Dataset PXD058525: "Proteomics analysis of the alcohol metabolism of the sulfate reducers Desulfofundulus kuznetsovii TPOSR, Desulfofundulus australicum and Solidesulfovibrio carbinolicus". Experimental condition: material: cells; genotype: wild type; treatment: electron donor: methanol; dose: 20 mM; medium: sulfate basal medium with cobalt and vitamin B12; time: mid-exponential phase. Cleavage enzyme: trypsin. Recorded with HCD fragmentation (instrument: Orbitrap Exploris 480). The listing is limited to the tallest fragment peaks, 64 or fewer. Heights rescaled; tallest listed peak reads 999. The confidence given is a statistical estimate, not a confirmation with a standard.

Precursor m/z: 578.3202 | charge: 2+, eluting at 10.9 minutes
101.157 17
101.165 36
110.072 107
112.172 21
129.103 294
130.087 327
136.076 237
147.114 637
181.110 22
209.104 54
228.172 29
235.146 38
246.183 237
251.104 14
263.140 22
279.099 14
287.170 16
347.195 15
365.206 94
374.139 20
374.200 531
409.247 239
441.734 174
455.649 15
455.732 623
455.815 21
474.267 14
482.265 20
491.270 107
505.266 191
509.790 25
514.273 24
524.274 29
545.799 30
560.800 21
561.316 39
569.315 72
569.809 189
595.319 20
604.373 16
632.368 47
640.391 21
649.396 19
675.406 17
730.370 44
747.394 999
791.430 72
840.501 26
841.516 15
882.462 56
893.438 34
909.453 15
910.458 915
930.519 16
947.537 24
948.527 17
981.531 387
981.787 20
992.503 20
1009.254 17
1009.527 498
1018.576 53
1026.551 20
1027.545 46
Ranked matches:
* HARPVADYVK 99%
Mods: none
Molecular formula: C52H82N16O14
Calculated monoisotopic mass: 1154.6196 Da
Precursor mass error: +5.4 ppm
Neutral mass: 1154.626 Da
Assignments: H immonium at 110.072; y1-18 at 129.103; y1-17 at 130.087; Y immonium at 136.076; y1 at 147.114; a2 at 181.110; b2 at 209.104; y2-18 at 228.172; int(YV-28) at 235.146; y2 at 246.183; int(DY-28) at 251.104; int(YV) at 263.140; int(DY) at 279.099; b3-18 at 347.195; b3 at 365.206; b7^2+ at 374.200; y3 at 409.247; b8^2+ at 455.732; y8^2+ at 474.267; b9^2+ at 505.266; y9^2+ at 509.790; y4 at 524.274; p-18^2+ at 569.315; p-17^2+ at 569.809; a6 at 604.373; b6 at 632.368; b7-17 at 730.370; b7 at 747.394; y7 at 791.430; a8 at 882.462; b8-17 at 893.438; b8 at 910.458; y8 at 947.537; a9 at 981.531; b9-17 at 992.503; b9 at 1009.527; y9 at 1018.576